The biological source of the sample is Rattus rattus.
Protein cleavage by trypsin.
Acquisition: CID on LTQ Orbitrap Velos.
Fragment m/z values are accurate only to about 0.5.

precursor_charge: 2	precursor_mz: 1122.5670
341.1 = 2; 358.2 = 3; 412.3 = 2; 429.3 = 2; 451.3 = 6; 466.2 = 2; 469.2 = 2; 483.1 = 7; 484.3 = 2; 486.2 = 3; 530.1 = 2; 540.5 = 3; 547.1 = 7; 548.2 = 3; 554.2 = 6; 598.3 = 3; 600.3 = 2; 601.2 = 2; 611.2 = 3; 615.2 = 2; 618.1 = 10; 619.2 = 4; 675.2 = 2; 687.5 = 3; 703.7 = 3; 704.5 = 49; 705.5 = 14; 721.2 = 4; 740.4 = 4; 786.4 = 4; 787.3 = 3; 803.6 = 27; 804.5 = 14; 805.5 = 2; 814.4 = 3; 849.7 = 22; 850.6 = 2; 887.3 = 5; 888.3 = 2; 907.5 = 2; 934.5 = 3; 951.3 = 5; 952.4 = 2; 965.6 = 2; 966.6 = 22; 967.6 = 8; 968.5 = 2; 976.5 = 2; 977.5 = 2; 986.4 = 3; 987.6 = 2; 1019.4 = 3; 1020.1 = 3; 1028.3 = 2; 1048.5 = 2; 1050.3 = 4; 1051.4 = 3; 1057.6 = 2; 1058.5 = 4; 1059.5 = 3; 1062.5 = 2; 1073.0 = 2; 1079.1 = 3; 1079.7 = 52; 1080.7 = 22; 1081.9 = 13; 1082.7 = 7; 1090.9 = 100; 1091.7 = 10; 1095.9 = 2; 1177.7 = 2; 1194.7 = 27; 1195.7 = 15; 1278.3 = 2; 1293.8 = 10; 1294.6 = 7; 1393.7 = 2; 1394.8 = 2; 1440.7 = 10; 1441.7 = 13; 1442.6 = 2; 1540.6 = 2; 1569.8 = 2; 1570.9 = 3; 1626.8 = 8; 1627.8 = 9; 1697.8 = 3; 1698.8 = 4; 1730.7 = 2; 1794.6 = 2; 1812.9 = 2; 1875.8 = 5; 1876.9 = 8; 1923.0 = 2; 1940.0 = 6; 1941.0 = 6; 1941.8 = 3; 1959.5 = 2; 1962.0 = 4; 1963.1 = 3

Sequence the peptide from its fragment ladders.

Precursor (2+) at m/z 1122.5670: neutral mass 2243.119 Da.

y series, reading in from the C-terminus, initial value water plus a proton (19.018):
y1 451.3: +432.3 = K(+304.21)
y3 704.5: +253.2 = a gap (could be P + R, in either order)
y4 803.6: +99.1 = V
y5 966.6: +163.0 = Y
y6 1079.7: +113.1 = L/I
y7 1194.7: +115.0 = D
y8 1293.8: +99.1 = V
y9 1440.7: +146.9 = F
y? 1626.8: +186.1 = a gap (could be W, or A + D, or E + G, or S + V, in either order)
y? 1812.9: +186.1 = a gap (could be W, or A + D, or E + G, or S + V, in either order)
How far from the last y ion to MH+? 431.2 = residues left unassigned

Start at 1.007 (a proton) and follow the b series from the N-terminus:
b? 547.1: +546.1 = a gap (could be K(+304.21) + N, in either order)
b? 618.1: +71.0 = A
b? 675.2: +57.1 = G
b? 951.3: +276.1 = a gap (could be E + F, or E + M(+15.99), or L/I + Y, in either order)
b? 1050.3: +99.0 = V
b? 1441.7: +391.4 = residues left unassigned
b? 1540.6: +98.9 = V
Step from the last b ion to MH+ less water: 685.5 = residues left unassigned

Given the precursor mass, the b ion at 547.1 and the y ion at 1812.9 break bonds that are 114.9 apart: D
Given the precursor mass, the b ion at 675.2 and the y ion at 1440.7 break bonds that are 129.2 apart: E

These steps get as far as <431.2>DAGEFVDLYV<253.2>K(itraq8), leaving the gaps open. Leu and Ile weigh the same, so both are written L.

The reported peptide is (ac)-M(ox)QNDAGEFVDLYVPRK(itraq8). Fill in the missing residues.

(ac)-M(ox)QN accounts for the 431.2 gap (calc. 431.147).
PR accounts for the 253.2 gap (calc. 253.154).
Its calculated mass is 2243.120 Da, and the precursor gives 2243.119.

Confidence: very strong
Ions assigned: y1 at 451.3, y3 at 704.5, y4 at 803.6, y5 at 966.6, y6 at 1079.7, y7 at 1194.7, y8 at 1293.8, y9 at 1440.7, y11 at 1626.8, y12++ at 849.7, y13 at 1812.9, b4 at 547.1, b5 at 618.1, b6 at 675.2, b8 at 951.3, b9 at 1050.3, b12 at 1441.7, b13 at 1540.6, y3-NH3 at 687.5, b4-NH3 at 530.1, b5-NH3 at 601.2, b8-NH3 at 934.5, b4 13C at 548.2, b5 13C at 619.2, y3 13C at 705.5, y4 13C at 804.5, b8 13C at 952.4, y5 13C at 967.6, b9 13C at 1051.4, y6 13C at 1080.7, y7 13C at 1195.7, y8 13C at 1294.6, b12 13C at 1442.6, y11 13C at 1627.8